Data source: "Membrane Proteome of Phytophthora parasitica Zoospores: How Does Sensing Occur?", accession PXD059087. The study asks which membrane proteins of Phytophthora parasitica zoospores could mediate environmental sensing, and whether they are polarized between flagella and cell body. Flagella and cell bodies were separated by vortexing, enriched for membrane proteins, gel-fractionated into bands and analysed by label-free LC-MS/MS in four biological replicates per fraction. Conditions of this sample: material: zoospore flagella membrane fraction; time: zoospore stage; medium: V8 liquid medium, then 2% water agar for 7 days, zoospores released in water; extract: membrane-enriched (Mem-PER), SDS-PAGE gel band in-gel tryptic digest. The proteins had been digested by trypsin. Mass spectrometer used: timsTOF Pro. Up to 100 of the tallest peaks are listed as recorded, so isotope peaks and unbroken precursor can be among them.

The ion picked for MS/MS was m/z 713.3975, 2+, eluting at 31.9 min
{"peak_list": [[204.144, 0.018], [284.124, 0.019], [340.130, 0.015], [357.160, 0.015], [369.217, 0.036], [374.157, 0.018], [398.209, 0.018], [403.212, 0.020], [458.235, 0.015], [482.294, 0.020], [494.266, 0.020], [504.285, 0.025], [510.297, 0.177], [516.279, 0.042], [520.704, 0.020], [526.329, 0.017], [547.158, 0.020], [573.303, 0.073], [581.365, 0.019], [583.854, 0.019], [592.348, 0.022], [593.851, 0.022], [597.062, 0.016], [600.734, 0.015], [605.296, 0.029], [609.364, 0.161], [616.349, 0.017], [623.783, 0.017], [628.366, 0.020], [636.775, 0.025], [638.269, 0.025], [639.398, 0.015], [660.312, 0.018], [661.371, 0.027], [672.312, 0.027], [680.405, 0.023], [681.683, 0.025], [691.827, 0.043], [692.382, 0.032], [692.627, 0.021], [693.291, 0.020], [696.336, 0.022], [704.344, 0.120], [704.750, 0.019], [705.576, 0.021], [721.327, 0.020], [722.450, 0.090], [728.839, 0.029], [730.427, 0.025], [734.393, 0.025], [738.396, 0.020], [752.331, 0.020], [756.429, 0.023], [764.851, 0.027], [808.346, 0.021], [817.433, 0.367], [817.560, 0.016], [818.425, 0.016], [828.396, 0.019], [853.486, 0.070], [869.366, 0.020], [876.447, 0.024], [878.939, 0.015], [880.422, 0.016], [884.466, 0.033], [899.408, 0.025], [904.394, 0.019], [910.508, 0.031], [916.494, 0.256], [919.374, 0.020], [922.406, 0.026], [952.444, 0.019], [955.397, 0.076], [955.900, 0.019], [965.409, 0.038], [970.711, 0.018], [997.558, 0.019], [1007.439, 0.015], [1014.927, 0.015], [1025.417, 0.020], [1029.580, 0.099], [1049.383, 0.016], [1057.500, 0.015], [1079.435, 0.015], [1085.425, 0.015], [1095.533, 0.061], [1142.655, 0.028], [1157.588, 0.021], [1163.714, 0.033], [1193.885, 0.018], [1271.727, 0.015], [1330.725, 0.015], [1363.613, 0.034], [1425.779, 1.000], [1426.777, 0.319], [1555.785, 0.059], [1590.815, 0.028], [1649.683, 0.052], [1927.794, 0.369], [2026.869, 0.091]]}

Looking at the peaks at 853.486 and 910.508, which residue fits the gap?
With a residue mass of 57.021, glycine (G) matches the gap of 57.022.

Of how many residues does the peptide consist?
Number of residues: 15.

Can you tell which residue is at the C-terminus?
K (lysine).

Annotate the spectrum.
516.279 → y6
573.303 → y7 +G
704.344 → y8 +M
817.433 → y9 +I
916.494 → y10 +V
1029.580 → y11 +L
1142.655 → y12 +L
1271.727 → y13 +E
284.124 → b3 +PGE
510.297 → b5 +LL
609.364 → b6 +V
722.450 → b7 +I
853.486 → b8 +M
910.508 → b9 +G
581.365 → a6
1425.779 → prec
1426.777 → prec 13C

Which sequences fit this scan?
{"PGELLVIMGPSGAGK": 0.99}